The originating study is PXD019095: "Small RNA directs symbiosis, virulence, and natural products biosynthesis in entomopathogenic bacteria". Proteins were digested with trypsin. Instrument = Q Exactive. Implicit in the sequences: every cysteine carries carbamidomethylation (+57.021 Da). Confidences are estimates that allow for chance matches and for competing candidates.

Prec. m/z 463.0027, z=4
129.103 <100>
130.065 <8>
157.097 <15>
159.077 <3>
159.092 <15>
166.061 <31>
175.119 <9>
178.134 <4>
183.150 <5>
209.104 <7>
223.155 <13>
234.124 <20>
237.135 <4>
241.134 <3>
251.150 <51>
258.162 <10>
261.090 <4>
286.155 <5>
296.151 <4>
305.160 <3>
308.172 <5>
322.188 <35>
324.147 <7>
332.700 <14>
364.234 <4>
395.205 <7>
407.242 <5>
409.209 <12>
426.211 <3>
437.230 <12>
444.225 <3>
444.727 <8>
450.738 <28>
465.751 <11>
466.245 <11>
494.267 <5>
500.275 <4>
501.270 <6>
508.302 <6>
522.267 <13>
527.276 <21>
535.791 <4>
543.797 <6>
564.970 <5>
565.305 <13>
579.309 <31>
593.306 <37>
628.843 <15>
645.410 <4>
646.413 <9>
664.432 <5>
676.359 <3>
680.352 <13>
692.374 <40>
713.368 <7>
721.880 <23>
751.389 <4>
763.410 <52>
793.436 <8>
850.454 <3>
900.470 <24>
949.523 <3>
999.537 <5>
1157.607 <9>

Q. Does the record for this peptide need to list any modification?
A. Negative.

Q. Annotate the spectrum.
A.
ion	m/z
a(2)+	129.103
b(2)+	157.097
int(SA)	159.077
Imm-W	159.092
y(1)+	175.119
int(HA)	209.104
int(IH-CO)	223.155
int(VH)	237.135
int(IH)	251.150
int(WV-CO)	258.162
int(WV)	286.155
int(HW-CO)	296.151
y(2)-NH3+	305.160
int(AVH)	308.172
y(2)+	322.188
int(HW)	324.147
int(SAVH)	395.205
b(4)+	407.242
int(IHW)	437.230
int(WVSA)	444.225
y(8)++	450.738
y(9)++	500.275
y(4)+	522.267
y(14)+++	527.276
y(10)++	535.791
b(10)++	543.797
y(15)+++	564.970
b(11)++	579.309
b(12)++	628.843
y(13)-NH3++	713.368
y(13)++	721.880
y(7)+	763.410
b(8)+	850.454
y(8)+	900.470
b(9)+	949.523
y(9)+	999.537

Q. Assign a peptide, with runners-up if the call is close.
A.
* GVIHWVSAVHAVAAEFR, confident

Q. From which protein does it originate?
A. Glutamine--tRNA ligase (glnS, Q7N743), residues 455 to 471.

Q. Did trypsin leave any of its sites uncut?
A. The peptide contains none.